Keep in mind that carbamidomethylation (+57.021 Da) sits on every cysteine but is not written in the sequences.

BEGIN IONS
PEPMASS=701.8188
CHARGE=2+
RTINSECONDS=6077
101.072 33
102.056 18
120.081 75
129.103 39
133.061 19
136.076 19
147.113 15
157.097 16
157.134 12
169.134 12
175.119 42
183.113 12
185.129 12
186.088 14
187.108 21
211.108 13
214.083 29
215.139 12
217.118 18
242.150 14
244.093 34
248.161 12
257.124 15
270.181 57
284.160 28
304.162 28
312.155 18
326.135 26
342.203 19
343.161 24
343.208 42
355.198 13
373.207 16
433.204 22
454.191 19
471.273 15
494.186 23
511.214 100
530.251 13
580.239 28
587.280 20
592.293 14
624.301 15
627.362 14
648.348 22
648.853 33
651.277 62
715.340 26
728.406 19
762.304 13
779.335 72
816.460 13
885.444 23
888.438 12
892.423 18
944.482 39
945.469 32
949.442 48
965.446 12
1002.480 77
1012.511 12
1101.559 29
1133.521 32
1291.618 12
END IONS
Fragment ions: {"y1 +R": 175.119, "y2 +E": 304.162, "y3 +E": 433.204, "y4 +M(ox)": 580.239, "y5 +A": 651.277, "y6 +Q": 779.335, "y7 +L": 892.423, "y8 +G": 949.442, "b2 +(pyro)-QV": 211.108, "b3 +D": 326.135, "b4 +Q": 454.191, "b5 +G": 511.214, "b6 +L": 624.301, "y5-CH4SO": 587.280, "y6-CH4SO": 715.340, "y6-NH3": 762.304, "y8-CH4SO": 885.444, "y9-H2O²⁺": 530.251, "b5-NH3": 494.186, "a2": 183.113, "int. VDQ": 343.161, "immonium Q": 101.072, "immonium E": 102.056}
Suggested sequence: (pyro)-QVDQGLQAM(ox)EER
Confidence: 0.99
Competing matches: n/a
Modifications: cyclisation to pyroglutamate on the N-terminus and oxidation on M9
Precursor error: +2.6 ppm
Explained intensity: 42%
Bonds covered: 10 of 11
Stretches of unproven order: Q1-V2
Apparently also in the isolation window: GVLMGGCTGVQPAR, charge 2, m/z 701.85; its peaks: b2 157.097, b3 270.181, y3 343.208, y6 627.362, y7 728.406, y8 888.438, y10 1002.480, y11 1133.521

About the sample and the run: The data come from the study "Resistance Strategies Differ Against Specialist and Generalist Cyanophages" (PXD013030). Recorded for this sample: organism: Synechococcus; treatment: cyanophage infection. Protease used: trypsin. Data were collected with HCD fragmentation on Q Exactive.